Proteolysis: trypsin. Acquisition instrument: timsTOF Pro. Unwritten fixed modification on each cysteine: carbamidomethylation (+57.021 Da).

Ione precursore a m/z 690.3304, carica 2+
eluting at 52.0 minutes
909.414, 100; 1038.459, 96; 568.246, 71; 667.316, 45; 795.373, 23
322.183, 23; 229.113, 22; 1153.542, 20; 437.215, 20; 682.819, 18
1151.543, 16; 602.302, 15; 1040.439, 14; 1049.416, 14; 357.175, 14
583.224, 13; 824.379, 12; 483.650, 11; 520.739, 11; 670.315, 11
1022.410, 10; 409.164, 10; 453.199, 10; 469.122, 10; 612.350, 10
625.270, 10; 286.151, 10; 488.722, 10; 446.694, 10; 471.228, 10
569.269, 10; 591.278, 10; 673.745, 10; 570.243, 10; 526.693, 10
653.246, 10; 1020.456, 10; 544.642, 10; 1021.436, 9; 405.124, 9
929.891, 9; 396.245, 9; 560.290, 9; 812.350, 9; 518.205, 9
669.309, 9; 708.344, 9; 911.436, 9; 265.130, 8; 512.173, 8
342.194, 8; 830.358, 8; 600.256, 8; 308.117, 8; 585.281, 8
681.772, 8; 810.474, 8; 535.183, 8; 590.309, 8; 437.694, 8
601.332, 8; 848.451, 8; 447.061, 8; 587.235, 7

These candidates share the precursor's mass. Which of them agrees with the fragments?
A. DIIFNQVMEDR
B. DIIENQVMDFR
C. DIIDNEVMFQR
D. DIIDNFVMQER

B, namely DIIENQVMDFR. A count of matched b and y ions gives 2 for A, 8 for B, 2 for C and 2 for D.

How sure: 0.99
Interpreted peaks: 229.113: b2 | 322.183: y2 | 357.175: int IEN | 446.694: y7-NH3++ | 568.246: y4 | 585.281: b5 | 667.316: y5 | 795.373: y6 | 909.414: y7 | 1021.436: y8-NH3 | 1038.459: y8 | 1151.543: y9